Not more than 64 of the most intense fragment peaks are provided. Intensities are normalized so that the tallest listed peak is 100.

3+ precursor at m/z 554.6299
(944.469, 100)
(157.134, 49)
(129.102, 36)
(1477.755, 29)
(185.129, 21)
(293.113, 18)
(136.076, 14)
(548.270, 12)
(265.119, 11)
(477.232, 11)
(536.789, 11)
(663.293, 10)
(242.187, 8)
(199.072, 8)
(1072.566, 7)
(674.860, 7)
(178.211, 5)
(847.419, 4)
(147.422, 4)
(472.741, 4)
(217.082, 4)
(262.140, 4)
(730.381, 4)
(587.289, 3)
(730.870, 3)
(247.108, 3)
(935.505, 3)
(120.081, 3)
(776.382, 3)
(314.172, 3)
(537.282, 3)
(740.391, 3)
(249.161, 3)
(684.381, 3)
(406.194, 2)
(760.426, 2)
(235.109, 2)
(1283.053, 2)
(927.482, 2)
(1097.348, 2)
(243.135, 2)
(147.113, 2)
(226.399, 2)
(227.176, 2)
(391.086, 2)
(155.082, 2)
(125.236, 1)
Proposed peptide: ALEYLKPALDASQDK - 99%
Modified residues: none; Chemical formula: C74H120N18O25; Theoretical neutral mass: 1660.8672 Da; Error: +0.4 ppm; Backbone bonds with an ion: 11 of 14; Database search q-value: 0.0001; Order not fixed by the main ion series: A1-L2, A11-Q13
Fragment annotation: 147.113 y1, 262.140 y2, 548.270 y5, 663.293 y6, 776.382 y7, 847.419 y8, 944.469 y9, 472.741 y9 2+, 1072.566 y10, 536.789 y10 2+, 674.860 y12 2+, 1477.755 y13, 185.129 b2, 314.172 b3, 477.232 b4, 129.102 y1-H2O, 730.381 y13-H2O 2+, 730.870 y13-NH3 2+, 157.134 a2, 242.187 LK internal, 243.135 LE internal, 265.119 EY-CO internal, 293.113 EY internal, 136.076 Imm-Y

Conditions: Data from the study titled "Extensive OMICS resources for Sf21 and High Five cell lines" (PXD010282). Species in the dataset: Spodoptera frugiperda and Trichoplusia ni. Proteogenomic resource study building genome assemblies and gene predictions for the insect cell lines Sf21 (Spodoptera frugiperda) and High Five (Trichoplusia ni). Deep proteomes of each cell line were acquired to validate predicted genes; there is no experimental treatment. Conditions of this sample: strain: High Five; material: cells; extract: tryptic peptides, high pH reversed-phase prefractionated; method: MaxQuant Andromeda peak list, HCD FTMS. Protein cleavage by trypsin. Charge deconvolution was applied to those fragments whose charge was readable.